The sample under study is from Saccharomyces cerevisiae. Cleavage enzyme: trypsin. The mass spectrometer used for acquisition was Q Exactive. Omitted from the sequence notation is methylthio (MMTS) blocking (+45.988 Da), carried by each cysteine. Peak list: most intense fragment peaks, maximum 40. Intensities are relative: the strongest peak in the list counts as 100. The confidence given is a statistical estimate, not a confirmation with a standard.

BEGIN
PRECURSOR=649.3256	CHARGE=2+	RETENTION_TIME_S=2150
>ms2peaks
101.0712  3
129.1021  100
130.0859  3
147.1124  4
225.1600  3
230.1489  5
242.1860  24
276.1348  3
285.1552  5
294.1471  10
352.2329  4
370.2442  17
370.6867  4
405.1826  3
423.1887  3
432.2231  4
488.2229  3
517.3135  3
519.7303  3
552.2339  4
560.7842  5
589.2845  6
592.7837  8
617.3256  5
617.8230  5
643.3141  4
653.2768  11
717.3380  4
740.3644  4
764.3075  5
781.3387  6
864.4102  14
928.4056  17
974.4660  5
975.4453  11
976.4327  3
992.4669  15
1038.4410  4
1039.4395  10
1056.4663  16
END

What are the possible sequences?
LKQFQTEEM[+15.9949]K
ID confidence: almost certain

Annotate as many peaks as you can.
147.1124 = y1, 294.1471 = y2, 423.1887 = y3, 552.2339 = y4, 653.2768 = y5, 781.3387 = y6, 928.4056 = y7, 1056.4663 = y8, 592.7837 = y9++, 242.1860 = b2, 370.2442 = b3, 517.3135 = b4, 129.1021 = y1-H2O, 130.0859 = y1-NH3, 230.1489 = y2-CH4SO, 276.1348 = y2-H2O, 405.1826 = y3-H2O, 589.2845 = y5-CH4SO, 717.3380 = y6-CH4SO, 764.3075 = y6-NH3, 864.4102 = y7-CH4SO, 992.4669 = y8-CH4SO, 1039.4395 = y8-NH3, 519.7303 = y8-H2O++, 560.7842 = y9-CH4SO++, 225.1600 = b2-NH3, 352.2329 = b3-H2O, 617.3256 = parent-CH4SO++, 101.0712 = Q immonium, 617.8230 = parent-CH4SO++ isotope

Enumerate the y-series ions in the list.
y1, y2, y3, y4, y5, y6, y7, y8 and y9.

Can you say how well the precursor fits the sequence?
The m/z calculates to 649.3265, so the error is -1.3 ppm.

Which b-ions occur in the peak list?
b2, b3 and b4.